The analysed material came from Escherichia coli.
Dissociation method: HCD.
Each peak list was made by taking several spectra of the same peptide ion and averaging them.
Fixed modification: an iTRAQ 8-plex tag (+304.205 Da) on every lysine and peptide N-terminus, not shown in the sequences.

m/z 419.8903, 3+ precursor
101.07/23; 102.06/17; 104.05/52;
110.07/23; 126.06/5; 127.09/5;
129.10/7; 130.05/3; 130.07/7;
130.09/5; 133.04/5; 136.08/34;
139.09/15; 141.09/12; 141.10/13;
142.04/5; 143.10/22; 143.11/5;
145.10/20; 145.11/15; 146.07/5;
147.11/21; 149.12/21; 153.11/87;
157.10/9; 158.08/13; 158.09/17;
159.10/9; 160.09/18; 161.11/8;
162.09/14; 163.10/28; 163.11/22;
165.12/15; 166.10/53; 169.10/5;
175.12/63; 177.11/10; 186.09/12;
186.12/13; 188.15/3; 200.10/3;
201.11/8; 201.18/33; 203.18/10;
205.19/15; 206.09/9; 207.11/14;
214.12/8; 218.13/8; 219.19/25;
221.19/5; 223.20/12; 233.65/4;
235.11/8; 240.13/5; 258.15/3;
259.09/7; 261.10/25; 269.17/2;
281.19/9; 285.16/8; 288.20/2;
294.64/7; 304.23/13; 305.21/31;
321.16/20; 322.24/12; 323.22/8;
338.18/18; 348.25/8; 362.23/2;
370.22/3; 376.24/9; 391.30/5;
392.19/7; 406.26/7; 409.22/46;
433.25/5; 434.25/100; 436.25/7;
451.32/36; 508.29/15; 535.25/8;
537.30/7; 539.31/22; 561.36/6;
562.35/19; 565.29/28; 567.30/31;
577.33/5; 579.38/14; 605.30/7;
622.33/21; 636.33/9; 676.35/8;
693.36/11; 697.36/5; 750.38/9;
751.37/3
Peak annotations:
- y1 +R, 175.12
- y2 +Y, 338.18
- y3 +A, 409.22
- y4 +V, 508.29
- y5 +N, 622.33
- y6 +A, 693.36
- b1 +E, 434.25
- b2 +M, 565.29
- b3 +A, 636.33
- b4 +N, 750.38
- y1-NH3, 158.09
- y2-NH3, 321.16
- y3-NH3, 392.19
- y5-NH3, 605.30
- y6-NH3, 676.35
- a1, 406.26
- a2, 537.30
- int. ANV, 285.16
- immonium E, 102.06
- immonium M, 104.05
- immonium Y, 136.08
- tag ion, 305.21
- b4 M+1, 751.37
Best hit: EMANVAYR
Probability correct: 99%
Mods: only the fixed ones
Molecular formula: C47[13C]7H88N15[15N]O16S
Explained intensity: 35%
Backbone bonds with an ion: 7 of 7
Protein: Adenylosuccinate lyase (purB, P0AB89)
Residues: 183-190
Residues the ladder does not order: none